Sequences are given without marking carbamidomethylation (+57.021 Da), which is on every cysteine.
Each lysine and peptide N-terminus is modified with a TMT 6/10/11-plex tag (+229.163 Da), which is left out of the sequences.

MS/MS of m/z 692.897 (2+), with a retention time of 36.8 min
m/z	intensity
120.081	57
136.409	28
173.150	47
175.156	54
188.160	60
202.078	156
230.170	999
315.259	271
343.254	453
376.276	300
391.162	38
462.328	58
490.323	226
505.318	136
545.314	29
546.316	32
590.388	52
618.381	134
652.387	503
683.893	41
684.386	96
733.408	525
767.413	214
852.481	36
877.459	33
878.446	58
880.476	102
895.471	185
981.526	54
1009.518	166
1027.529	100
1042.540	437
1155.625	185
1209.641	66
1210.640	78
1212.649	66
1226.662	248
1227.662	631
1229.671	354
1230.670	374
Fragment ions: 376.28 y1 +K, 505.32 y2 +E, 652.39 y3 +F, 767.41 y4 +D, 895.47 y5 +Q, 1042.54 y6 +F, 343.25 b1 +L, 490.32 b2 +F, 618.38 b3 +Q, 733.41 b4 +D, 880.48 b5 +F, 1009.52 b6 +E, 877.46 y5-H2O, 878.45 y5-NH3, 315.26 a1, 462.33 a2, 590.39 a3, 852.48 a5, 981.53 a6, 683.89 prec-H2O 2+, 684.39 prec-NH3 2+, 391.16 internal FQD, 120.08 imm. F, 230.17 whole tag
First choice: LFQDFEK
Match probability: 0.99
Runners-up: nothing close
Modified residues: only the fixed ones
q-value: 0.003
Observed mass: 1383.779 Da

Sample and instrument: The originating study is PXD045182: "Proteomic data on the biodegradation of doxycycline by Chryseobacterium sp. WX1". The sample material stems from Chryseobacterium sp. P567. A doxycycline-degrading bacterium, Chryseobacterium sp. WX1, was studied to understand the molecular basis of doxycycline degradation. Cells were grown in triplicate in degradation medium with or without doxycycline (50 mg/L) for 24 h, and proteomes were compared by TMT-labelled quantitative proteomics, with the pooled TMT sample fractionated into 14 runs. Conditions of this sample: strain: WX1; material: cells; time: 24 h; medium: doxycycline degradation medium. The digesting enzyme was trypsin. The spectra come from Orbitrap Exploris 480, and fragmentation was by HCD.